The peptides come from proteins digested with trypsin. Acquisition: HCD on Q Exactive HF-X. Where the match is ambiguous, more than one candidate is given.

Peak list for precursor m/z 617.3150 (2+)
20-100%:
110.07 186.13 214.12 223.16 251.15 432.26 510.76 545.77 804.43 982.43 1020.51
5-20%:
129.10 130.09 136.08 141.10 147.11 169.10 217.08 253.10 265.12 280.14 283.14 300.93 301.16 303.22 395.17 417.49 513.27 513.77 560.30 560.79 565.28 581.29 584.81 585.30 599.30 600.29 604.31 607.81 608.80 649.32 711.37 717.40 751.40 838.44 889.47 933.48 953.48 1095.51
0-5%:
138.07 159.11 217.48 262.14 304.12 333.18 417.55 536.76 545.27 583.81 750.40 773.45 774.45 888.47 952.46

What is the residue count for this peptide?
11 residues in total.

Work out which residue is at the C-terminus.
Lysine, K.

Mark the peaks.
- 147.11: y1 +K
- 303.22: y2 +R
- 432.26: y3 +E
- 604.31: y5 +GD
- 717.40: y6 +L
- 804.43: y7 +S
- 933.48: y8 +E
- 1020.51: y9 +S
- 510.76: y9++
- 560.30: y10++ +V
- 214.12: b2 +NV
- 301.16: b3 +S
- 129.10: y1-H2O
- 130.09: y1-NH3
- 283.14: b3-H2O
- 186.13: a2
- 608.80: prec-NH3++
- 217.08: internal SE
- 304.12: internal SES

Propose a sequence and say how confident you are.
NVSESLGDERK
Certainty: firm
Competing matches: none in contention